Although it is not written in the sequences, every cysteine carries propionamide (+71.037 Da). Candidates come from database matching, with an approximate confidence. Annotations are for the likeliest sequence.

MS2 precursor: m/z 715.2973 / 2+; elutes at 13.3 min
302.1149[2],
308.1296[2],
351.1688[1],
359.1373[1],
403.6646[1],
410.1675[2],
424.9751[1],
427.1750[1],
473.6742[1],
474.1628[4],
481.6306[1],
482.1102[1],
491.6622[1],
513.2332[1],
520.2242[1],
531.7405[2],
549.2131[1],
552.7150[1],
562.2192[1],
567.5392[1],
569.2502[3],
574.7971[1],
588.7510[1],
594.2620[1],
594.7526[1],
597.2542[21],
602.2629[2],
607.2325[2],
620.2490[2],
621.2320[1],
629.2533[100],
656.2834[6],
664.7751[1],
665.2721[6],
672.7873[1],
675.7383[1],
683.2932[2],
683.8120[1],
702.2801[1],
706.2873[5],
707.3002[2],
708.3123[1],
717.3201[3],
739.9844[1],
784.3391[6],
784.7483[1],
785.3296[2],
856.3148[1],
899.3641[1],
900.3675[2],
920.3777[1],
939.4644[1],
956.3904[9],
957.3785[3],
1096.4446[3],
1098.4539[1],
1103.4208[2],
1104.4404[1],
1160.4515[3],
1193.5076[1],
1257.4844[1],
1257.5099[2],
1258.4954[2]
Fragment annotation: y4 569.2502 | y5 656.2834 | y6 784.3391 | y7 899.3641 | y8 956.3904 | y9 1103.4208 | y10 1160.4515 | y11 1257.5099 | y11^2 629.2533 | y12^2 664.7751 | y10-64 1096.4446 | y11-64 1193.5076 | y11-64^2 597.2542 | y11-18^2 620.2490 | b10-18 900.3675 | precursor-64^2 683.2932 | precursor-18^2 706.2873 | int. PGM(+15.99) 302.1149 | int. PGM(+15.99)G 359.1373 | int. PGM(+15.99)GD 474.1628
Assignment: TAPGM(+15.99)GDQSGCYR, firm, 99%
Mods: oxidation on M5
Chemical formula: C56H88N18O22S2
Monoisotopic mass: 1428.5762 Da
Cleavages seen: 9 of 12
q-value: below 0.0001
Observed mass: 1428.580 Da
Order not shown by the fragments: G10-R13

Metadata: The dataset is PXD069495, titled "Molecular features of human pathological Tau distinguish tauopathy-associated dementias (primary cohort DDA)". Sample origin: Homo sapiens. Conditions of this sample: material: cerebral cortex; clinical group: chronic traumatic encephalopathy; extract: sarkosyl-insoluble fraction. Proteins were cut into peptides with trypsin. Acquisition was done on timsTOF Pro.